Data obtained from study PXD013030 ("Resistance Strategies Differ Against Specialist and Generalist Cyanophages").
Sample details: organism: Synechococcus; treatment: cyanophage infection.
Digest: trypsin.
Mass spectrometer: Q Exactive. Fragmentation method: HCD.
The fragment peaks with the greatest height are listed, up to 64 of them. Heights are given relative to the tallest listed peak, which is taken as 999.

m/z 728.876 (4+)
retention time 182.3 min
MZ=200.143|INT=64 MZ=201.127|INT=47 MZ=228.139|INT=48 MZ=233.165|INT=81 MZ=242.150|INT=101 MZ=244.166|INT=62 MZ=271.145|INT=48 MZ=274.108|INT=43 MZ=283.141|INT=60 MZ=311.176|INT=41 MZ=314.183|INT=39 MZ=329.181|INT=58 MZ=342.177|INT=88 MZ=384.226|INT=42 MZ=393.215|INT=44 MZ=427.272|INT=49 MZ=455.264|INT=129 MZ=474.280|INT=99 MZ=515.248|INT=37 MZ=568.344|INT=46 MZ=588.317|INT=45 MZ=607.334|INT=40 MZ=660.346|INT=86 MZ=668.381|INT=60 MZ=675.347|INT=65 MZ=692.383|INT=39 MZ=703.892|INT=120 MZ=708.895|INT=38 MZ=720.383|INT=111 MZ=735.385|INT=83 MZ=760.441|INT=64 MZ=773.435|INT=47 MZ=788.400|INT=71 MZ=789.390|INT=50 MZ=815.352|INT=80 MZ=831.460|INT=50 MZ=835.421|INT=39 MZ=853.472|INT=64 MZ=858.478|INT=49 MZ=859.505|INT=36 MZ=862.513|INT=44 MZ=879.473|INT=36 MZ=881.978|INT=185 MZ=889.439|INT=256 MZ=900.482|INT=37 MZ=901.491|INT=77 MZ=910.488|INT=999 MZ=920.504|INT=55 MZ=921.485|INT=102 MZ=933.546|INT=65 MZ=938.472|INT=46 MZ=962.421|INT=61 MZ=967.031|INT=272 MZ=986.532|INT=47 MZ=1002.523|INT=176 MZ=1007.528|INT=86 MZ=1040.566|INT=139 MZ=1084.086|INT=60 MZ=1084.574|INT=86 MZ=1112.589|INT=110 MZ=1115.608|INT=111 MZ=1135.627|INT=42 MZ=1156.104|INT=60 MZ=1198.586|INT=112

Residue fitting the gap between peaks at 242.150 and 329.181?
Here the gap is 87.031, a match for serine (S) with its residue mass of 87.032.

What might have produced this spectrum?
- AAVSADSSGSFIGGGELASLKSFIADGNKR: 99%

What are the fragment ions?
474.280 y(4); 660.346 y(6); 773.435 y(7); 920.504 y(8); 1007.528 y(9); 1135.627 y(10); 668.381 y(12)(2+); 703.892 y(13)(2+); 760.441 y(14)(2+); 853.472 y(16)(2+); 881.978 y(17)(2+); 588.317 y(17)(3+); 910.488 y(18)(2+); 607.334 y(18)(3+); 967.031 y(19)(2+); 1040.566 y(20)(2+); 1084.086 y(21)(2+); 1112.589 y(22)(2+); 1156.104 y(23)(2+); 242.150 b(3); 329.181 b(4); 515.248 b(6); 901.491 y(18)-H2O(2+); 311.176 b(4)-H2O; 815.352 b(10)-H2O; 962.421 b(11)-H2O

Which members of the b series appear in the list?
b3, b4 and b6.